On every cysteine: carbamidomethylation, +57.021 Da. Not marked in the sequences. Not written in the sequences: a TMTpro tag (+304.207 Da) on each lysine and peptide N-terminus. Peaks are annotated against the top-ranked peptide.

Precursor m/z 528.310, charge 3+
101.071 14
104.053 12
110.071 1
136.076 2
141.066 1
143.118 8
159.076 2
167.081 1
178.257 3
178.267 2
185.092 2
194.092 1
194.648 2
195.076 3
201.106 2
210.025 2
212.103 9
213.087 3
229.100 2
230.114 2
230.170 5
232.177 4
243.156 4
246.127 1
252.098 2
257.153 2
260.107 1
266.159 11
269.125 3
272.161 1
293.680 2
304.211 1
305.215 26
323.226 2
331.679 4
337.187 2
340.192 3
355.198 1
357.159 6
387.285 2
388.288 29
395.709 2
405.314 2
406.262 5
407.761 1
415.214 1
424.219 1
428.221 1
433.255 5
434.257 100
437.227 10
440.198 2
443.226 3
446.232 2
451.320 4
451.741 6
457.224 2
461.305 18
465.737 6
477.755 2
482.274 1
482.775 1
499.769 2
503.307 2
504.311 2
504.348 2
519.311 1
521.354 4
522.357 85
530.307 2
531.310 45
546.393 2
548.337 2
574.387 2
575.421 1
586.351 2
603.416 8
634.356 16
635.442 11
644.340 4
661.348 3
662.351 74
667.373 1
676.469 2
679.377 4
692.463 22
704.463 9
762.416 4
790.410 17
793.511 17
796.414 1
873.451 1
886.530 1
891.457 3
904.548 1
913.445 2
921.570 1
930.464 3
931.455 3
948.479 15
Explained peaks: 522.357 [y2 +KA] | 635.442 [y3 +I] | 692.463 [y4 +G] | 793.511 [y5 +T] | 921.570 [y6 +Q] | 434.257 [b1 +E] | 531.310 [b2 +P] | 662.351 [b3 +M] | 790.410 [b4 +Q] | 891.457 [b5 +T] | 948.479 [b6 +G] | 504.348 [y2-H2O] | 904.548 [y6-NH3] | 644.340 [b3-H2O] | 873.451 [b5-H2O] | 930.464 [b6-H2O] | 931.455 [b6-NH3] | 406.262 [a1] | 634.356 [a3] | 762.416 [a4] | 141.066 [internal TG-H2O] | 159.076 [internal TG] | 201.106 [internal PM-CO] | 212.103 [internal QT-H2O] | 229.100 [internal PM] | 230.114 [internal QT] | 260.107 [internal MQ] | 272.161 [internal TGI] | 357.159 [internal PMQ] | 546.393 [internal IK] | 603.416 [internal GIK] | 704.463 [internal TGIK] | 101.071 [Imm-Q] | 104.053 [Imm-M] | 305.215 [cleaved tag]
Suggested sequence: EPMQTGIKA [80%] / EPMQTGLKA [15%]
Precursor neutral mass: 1581.908 Da

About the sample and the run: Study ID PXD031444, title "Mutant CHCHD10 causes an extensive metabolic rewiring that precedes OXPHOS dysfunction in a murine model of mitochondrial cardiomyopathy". The sample material stems from Mus musculus. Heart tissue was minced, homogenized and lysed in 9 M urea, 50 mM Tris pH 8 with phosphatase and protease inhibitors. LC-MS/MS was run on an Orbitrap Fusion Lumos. Sample details: material: heart. Digestion enzyme: trypsin. Instrument: Orbitrap Fusion Lumos, HCD.